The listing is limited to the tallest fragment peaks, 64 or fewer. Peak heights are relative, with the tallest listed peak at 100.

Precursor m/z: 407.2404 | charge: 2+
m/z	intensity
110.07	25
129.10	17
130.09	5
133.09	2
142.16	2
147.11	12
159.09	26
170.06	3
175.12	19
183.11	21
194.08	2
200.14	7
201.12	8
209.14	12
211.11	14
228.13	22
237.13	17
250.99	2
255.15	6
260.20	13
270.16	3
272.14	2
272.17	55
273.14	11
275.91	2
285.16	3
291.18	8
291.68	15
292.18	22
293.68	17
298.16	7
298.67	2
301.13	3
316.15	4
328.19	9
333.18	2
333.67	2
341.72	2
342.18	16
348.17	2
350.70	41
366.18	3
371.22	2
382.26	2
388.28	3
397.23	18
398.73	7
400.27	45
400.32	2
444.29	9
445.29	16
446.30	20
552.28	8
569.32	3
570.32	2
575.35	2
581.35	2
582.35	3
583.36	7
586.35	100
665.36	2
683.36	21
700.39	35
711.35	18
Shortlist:
1. LNWKPR	almost certain
Modified residues: none | Formula: C38H60N12O8 | Calculated monoisotopic mass: 812.4657 Da | Matched intensity: 57% | Bonds covered: 5 of 5 | Source protein: GDP-mannose 4,6 dehydratase (GMDS, O60547) | Residues: 343-348 | Species: Homo sapiens | Observed mass: 812.466 Da | Order taken from the database: none
Annotation:
110.07	25	?
129.10	17	?
130.09	5	?
133.09	2	?
142.16	2	?
147.11	12	?
159.09	26	immonium W
170.06	3	?
175.12	19	y1
183.11	21	?
194.08	2	?
200.14	7	a2
201.12	8	?
209.14	12	?
211.11	14	b2-NH3
228.13	22	b2
237.13	17	?
250.99	2	?
255.15	6	y2-NH3
260.20	13	?
270.16	3	?
272.14	2	?
272.17	55	y2
273.14	11	int. NW-CO
275.91	2	?
285.16	3	y4-NH3(2+)
291.18	8	?
291.68	15	?
292.18	22	?
293.68	17	y4(2+)
298.16	7	?
298.67	2	?
301.13	3	int. NW
316.15	4	?
328.19	9	?
333.18	2	?
333.67	2	?
341.72	2	?
342.18	16	y5-NH3(2+)
348.17	2	?
350.70	41	y5(2+)
366.18	3	?
371.22	2	?
382.26	2	y3-H2O
388.28	3	?
397.23	18	?
398.73	7	p-NH3(2+)
400.27	45	y3
400.32	2	?
444.29	9	?
445.29	16	?
446.30	20	?
552.28	8	?
569.32	3	y4-NH3
570.32	2	?
575.35	2	?
581.35	2	?
582.35	3	?
583.36	7	?
586.35	100	y4
665.36	2	?
683.36	21	y5-NH3
700.39	35	y5
711.35	18	?

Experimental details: Source species: Homo sapiens. Enzymatic digestion was performed using trypsin. Peptide fragmentation: HCD.